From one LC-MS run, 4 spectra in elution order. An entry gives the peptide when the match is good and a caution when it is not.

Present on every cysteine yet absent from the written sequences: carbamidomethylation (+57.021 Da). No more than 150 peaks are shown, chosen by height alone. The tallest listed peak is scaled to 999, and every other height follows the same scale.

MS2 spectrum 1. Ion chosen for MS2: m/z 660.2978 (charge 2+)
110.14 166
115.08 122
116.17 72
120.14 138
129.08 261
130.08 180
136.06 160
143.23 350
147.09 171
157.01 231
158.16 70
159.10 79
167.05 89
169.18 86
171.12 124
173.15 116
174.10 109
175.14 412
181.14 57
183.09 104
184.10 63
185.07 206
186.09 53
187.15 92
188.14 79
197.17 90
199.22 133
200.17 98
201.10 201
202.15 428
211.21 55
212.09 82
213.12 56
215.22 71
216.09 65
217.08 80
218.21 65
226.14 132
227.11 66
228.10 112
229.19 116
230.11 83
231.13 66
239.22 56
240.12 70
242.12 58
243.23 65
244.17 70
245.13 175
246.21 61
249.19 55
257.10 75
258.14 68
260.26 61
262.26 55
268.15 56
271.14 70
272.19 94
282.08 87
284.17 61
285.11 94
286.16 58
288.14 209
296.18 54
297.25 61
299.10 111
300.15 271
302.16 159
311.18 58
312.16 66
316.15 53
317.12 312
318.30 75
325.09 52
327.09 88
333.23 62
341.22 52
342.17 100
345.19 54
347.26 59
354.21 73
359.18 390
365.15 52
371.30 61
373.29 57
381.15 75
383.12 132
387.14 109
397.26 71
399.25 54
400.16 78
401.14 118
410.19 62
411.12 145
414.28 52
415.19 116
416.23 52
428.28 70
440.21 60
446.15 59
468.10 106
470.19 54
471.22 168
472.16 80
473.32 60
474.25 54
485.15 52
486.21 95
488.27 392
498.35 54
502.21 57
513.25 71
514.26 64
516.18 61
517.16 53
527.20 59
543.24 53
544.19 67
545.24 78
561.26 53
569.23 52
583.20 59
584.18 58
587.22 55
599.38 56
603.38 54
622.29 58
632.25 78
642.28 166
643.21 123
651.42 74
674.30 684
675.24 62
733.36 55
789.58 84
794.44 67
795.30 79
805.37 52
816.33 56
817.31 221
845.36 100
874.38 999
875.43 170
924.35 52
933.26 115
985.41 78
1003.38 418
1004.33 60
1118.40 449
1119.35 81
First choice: SNDEGE(+14.02)WEALR
Estimated confidence: 0.90
Precursor mass error: +1.6 ppm
Matched peaks: 874.38 is y7+, 674.30 is y5+, 1118.40 is y9+, 202.15 is b2+, 1003.38 is y8+, 175.14 is y1+, 488.27 is y4+, 359.18 is y3+, 317.12 is b3+, 300.15 is b3-NH3+, 157.01 is y1-H2O+, 817.31 is y6+, 288.14 is y2+, 185.07 is b2-NH3+, 875.43 is y7+ isotope, 471.22 is y4-NH3+, 299.10 is b3-H2O+, 342.17 is y3-NH3+, 1119.35 is y9+ isotope, 159.10 is W immonium, 985.41 is y8-H2O+, 271.14 is y2-NH3+, 675.24 is y5+ isotope, 446.15 is b4+, 470.19 is y4-H2O+, 485.15 is b5-H2O+, 341.22 is y3-H2O+

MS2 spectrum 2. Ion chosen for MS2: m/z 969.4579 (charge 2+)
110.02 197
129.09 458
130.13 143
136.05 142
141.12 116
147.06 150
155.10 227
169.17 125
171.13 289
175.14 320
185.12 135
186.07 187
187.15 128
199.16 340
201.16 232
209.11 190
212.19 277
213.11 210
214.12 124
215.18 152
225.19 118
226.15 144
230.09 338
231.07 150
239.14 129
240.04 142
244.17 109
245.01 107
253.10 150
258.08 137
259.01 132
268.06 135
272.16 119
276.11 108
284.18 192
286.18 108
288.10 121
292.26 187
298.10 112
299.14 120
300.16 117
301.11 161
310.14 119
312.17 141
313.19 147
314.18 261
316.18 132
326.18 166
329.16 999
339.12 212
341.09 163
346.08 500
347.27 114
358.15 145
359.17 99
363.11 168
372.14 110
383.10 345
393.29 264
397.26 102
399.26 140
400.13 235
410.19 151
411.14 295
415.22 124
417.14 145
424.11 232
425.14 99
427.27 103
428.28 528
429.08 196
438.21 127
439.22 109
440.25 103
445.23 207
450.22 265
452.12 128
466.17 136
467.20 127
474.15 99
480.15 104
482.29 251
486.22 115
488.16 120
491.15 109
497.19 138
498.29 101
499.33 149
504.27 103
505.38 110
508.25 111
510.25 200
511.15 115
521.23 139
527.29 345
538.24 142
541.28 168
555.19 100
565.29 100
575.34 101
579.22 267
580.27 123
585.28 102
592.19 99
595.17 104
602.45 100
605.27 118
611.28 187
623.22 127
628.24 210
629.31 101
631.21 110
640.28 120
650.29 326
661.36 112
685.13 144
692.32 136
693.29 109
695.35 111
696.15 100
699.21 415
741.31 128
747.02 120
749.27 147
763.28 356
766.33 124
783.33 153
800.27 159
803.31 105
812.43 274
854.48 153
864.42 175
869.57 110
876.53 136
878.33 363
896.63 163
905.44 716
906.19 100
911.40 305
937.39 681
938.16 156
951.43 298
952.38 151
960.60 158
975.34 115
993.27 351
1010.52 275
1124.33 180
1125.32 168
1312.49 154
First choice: VVDNVVSTMN(+0.98)DIAESSEK
Estimated confidence: 0.99
Precursor mass error: +4.0 ppm
Matched peaks: 428.28 is b4+, 129.09 is y1-H2O+, 878.33 is y8+, 763.28 is y7+, 993.27 is y9+, 527.29 is b5+, 199.16 is b2+, 650.29 is y6+, 411.14 is b4-NH3+, 171.13 is a2+, 579.22 is y5+, 450.22 is y4+, 314.18 is b3+, 510.25 is b5-NH3+, 429.08 is b4+ isotope, 363.11 is y3+, 960.60 is p-H2O++, 1312.49 is y12+, 410.19 is b4-H2O+, 147.06 is y1+, 580.27 is y5+ isotope, 695.35 is b7-H2O+, 286.18 is a3+, 276.11 is y2+

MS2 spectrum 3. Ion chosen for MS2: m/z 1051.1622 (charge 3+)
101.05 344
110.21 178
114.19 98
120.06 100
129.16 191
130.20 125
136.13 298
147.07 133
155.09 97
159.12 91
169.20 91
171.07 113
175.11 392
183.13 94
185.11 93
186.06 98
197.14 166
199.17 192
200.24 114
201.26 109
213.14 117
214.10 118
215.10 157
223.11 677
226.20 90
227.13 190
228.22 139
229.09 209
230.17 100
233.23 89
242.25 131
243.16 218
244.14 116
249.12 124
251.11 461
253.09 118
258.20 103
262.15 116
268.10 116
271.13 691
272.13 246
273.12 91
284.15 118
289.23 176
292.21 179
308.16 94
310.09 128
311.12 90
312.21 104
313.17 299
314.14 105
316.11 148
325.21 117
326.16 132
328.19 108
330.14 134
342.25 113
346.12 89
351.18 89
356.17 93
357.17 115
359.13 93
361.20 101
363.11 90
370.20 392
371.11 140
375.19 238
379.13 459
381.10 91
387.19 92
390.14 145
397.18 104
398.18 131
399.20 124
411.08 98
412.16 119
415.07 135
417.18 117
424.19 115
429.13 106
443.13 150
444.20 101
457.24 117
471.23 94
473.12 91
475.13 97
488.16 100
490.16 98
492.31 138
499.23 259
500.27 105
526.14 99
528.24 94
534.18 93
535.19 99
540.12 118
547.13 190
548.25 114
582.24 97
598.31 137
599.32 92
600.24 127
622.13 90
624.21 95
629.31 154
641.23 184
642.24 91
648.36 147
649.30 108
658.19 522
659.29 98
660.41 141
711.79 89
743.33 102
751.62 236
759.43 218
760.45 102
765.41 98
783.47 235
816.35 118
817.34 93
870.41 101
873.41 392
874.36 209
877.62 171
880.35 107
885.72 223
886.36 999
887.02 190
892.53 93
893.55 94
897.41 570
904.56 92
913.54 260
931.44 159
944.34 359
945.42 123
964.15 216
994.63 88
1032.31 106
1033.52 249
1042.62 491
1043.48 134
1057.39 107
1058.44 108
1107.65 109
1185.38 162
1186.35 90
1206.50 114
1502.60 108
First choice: SYQLTAEDFGLTPYHQDQLAGGTPEE(+14.02)NR
Estimated confidence: 0.50
Could also be: SYQLTAEDFGLTPYHQDQLAGGTPE(+14.02)ENR, 0.35
Matched peaks, taking the likeliest candidate: 271.13 is y2-H2O+, 223.11 is a2+, 658.19 is y5+, 251.11 is b2+, 379.13 is b3+, 873.41 is y8+, 175.11 is y1+, 944.34 is y9+, 136.13 is Y immonium, 913.54 is y16++, 783.47 is y14++, 759.43 is y6+, 964.15 is y17++, 874.36 is y8+ isotope, 641.23 is y5-NH3+, 289.23 is y2+, 492.31 is b4+, 945.42 is y9+ isotope, 816.35 is y7+, 760.45 is y6+ isotope, 120.06 is F immonium, 659.29 is y5+ isotope, 642.24 is y5-NH3+ isotope, 351.18 is a3+

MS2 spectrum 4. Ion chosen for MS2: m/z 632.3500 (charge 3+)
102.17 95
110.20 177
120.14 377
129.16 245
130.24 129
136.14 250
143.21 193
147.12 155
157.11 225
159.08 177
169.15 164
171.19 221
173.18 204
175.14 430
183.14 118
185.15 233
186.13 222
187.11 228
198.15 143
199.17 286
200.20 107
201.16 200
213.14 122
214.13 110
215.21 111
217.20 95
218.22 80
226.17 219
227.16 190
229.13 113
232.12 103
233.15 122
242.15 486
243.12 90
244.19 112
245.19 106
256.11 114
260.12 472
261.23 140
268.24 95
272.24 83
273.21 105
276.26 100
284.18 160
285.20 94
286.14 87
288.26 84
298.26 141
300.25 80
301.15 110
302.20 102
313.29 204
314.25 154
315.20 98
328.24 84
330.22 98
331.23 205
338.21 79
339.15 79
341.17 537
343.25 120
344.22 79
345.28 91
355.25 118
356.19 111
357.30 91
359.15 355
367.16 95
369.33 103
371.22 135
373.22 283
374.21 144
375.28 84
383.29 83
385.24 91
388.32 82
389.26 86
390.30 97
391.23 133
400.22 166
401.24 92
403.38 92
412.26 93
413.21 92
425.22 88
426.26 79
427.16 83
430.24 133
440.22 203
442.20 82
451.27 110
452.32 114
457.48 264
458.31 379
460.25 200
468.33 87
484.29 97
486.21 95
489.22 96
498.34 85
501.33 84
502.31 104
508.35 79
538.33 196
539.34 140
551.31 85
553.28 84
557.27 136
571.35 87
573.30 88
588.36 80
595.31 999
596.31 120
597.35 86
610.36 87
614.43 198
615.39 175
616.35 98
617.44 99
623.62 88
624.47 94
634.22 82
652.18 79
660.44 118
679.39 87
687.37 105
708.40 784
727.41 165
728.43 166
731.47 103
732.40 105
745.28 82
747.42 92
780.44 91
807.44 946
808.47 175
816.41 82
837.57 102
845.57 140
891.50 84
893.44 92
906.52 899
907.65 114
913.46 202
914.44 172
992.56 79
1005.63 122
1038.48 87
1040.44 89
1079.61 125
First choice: LQMQLIIAAPENISPEK
Estimated confidence: 0.90
Precursor mass error: +2.5 ppm
Matched peaks: 242.15 is b2+, 373.22 is y3+ or b3+, 457.48 is y8++, 913.46 is y8+, 460.25 is y4+, 614.43 is b5+, 727.41 is b6+, 147.12 is y1+, 1079.61 is b10+, 687.37 is y6+, 276.26 is y2+, 573.30 is y5+, 891.50 is y16++, 501.33 is b4+, 816.41 is y7+

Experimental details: Organism of origin: Salmonella phage SPN3US. Sample details: material: cells; medium: M9CA medium with glucose. The digestion used trypsin. For these measurements the instrument was Orbitrap Fusion Lumos. Fragment m/z values are accurate only to about 0.5.